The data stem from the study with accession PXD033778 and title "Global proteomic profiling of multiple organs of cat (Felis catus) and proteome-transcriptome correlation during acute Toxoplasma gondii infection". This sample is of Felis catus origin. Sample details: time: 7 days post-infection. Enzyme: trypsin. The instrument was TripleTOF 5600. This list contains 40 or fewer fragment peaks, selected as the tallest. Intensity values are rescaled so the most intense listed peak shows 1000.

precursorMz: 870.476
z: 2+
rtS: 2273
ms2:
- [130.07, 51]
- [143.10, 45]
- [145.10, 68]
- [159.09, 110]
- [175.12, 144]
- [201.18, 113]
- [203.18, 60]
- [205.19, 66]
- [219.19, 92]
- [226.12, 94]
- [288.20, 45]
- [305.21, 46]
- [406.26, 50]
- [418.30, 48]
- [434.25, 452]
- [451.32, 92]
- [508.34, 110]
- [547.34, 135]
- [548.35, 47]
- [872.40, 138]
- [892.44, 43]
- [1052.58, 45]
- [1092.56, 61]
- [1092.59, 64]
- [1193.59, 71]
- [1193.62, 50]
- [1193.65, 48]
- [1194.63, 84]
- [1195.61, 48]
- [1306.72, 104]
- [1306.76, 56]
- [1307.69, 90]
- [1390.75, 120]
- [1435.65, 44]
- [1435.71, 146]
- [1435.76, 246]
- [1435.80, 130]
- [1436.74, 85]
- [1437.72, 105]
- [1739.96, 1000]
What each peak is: y1 (175.12), y2 (288.20), cleaved tag (305.21), a1 (406.26), b1 (434.25), b2 (547.34), y9 (1092.59), y10 (1193.62), y11 (1306.72), b9-NH3 (1307.69), b10-NH3 (1435.76), precursor (1739.96)
Peptide candidates:
* (itraq8)-EITSLQNSFQLR (prob. 90%)
PTMs: an iTRAQ 8-plex tag on the N-terminus | Chemical formula: C69[13C]7H126N21[15N]O24 | Share of listed intensity explained: 52% | Backbone bonds with an ion: 5 of 11 | From protein: FHA domain-containing protein (SLMAP, A0ABI7ZV68) | Observed mass: 1738.937 Da